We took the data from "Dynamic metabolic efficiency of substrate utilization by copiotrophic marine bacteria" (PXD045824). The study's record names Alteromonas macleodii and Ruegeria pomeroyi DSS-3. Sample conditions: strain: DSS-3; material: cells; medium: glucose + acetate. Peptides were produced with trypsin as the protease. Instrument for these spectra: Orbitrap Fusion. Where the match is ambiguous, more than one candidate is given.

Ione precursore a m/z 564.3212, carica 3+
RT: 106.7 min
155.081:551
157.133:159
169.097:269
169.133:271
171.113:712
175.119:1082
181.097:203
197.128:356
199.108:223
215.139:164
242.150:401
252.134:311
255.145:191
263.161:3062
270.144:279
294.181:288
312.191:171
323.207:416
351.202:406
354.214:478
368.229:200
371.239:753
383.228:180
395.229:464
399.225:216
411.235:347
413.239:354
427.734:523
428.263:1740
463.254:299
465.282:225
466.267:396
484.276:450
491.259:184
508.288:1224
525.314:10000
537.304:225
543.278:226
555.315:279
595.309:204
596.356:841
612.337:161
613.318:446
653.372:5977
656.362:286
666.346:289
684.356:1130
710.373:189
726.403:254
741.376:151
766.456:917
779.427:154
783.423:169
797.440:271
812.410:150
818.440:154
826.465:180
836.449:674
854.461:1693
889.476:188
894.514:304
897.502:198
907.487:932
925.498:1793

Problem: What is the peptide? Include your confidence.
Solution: APTLTAELGALGAPGPVR
Match confidence: firm

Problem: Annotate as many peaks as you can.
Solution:
y1	175.119
y3	371.239
y4	428.263
y5	525.314
y5(2+)	263.161
y6	596.356
y7	653.372
y8	766.456
y10	894.514
b2	169.097
b3	270.144
b4	383.228
b5	484.276
b6	555.315
b7	684.356
b8	797.440
b9	854.461
b10	925.498
y3-17	354.214
y4-17	411.235
y5-17	508.288
b3-18	252.134
b5-18	466.267
b6-18	537.304
b7-18	666.346
b8-18	779.427
b9-18	836.449
b10-18	907.487
a3	242.150
a7	656.362
a9	826.465
a10	897.502
int PG	155.081
int PV-28	169.133
int LG	171.113
int PT-18	181.097
int PV	197.128
int PT	199.108
int TL	215.139
int PTL-18	294.181
int PTL	312.191
int PGPV	351.202
int PTLT	413.239
int PTLTAE	613.318